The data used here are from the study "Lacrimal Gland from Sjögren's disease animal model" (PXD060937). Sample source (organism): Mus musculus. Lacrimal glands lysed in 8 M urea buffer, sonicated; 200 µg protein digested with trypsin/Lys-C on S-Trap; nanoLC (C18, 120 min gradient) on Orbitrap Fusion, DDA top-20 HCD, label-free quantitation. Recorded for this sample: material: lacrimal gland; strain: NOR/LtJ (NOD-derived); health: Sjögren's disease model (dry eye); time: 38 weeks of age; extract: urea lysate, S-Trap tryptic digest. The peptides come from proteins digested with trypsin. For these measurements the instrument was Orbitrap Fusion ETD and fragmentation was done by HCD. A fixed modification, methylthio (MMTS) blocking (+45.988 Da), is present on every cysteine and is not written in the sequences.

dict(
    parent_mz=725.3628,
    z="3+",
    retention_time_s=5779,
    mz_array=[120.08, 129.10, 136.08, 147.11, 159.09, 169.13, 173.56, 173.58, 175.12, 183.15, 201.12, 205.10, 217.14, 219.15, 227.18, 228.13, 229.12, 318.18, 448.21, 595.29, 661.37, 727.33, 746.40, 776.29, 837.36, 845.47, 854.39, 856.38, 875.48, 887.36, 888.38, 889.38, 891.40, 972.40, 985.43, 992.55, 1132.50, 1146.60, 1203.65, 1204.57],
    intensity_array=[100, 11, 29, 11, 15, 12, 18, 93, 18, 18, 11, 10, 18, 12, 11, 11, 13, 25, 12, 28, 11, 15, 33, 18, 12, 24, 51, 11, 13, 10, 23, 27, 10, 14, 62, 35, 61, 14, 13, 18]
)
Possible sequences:
- LGVENCYFPIFVSQAALEK | fairly high, 90%
Mods: only the fixed ones
Calculated mass: 2173.0588 Da
Explained intensity: 27%
Species: Mus musculus
Annotated peaks: y1 = 147.11 | y7 = 746.40 | y8 = 845.47 | y9 = 992.55 | b8 = 972.40 | y1-H2O = 129.10 | immonium F = 120.08 | immonium Y = 136.08